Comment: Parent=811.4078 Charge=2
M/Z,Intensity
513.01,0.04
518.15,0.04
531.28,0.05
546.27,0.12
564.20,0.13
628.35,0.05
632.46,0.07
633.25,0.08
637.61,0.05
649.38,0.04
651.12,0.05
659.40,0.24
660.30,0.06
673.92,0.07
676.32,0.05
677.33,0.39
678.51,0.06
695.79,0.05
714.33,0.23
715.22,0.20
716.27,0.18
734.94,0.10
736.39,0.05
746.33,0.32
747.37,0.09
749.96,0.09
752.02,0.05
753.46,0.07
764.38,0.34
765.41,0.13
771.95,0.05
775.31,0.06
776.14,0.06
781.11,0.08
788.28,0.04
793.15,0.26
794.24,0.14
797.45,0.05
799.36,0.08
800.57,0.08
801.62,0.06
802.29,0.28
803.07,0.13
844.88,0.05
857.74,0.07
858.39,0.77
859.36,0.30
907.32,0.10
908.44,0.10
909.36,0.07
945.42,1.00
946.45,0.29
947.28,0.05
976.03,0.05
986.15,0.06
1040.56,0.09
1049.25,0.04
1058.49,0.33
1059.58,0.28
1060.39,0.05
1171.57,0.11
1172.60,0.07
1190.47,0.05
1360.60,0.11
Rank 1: GTYEILSPDDVGLSR
Reliability: 99%
PTMs: none; Bonds covered: 7 of 14; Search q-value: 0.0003; Protein: 2-isopropylmalate synthase (KP509_03G094500, A0A8T2V5S8); Organism: Ceratopteris richardii
Peaks accounted for: 531.28 = y5+; 858.39 = y8+; 945.42 = y9+; 1058.49 = y10+; 1171.57 = y11+; 564.20 = b5+; 677.33 = b6+; 764.38 = b7+; 1190.47 = b11+; 1360.60 = b13+; 628.35 = y6-H2O+; 1040.56 = y10-H2O+; 546.27 = b5-H2O+; 659.40 = b6-H2O+; 746.33 = b7-H2O+; 649.38 = a6+; 736.39 = a7+; 802.29 = p-H2O++; 678.51 = b6+ isotope; 747.37 = b7-H2O+ isotope; 765.41 = b7+ isotope; 859.36 = y8+ isotope; 946.45 = y9+ isotope; 1059.58 = y10+ isotope

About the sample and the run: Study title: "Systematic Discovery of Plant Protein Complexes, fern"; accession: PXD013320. Species sampled: Ceratopteris richardii. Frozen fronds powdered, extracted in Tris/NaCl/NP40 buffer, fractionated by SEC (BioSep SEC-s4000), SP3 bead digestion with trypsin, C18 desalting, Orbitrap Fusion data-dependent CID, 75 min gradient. Experimental condition: run type: fraction series; material: frond extract; extract: native extract, size exclusion chromatography. Digestion: trypsin. Mass spectrometer used: Orbitrap Fusion. Fragment masses are of low resolution, good to about 0.5 m/z.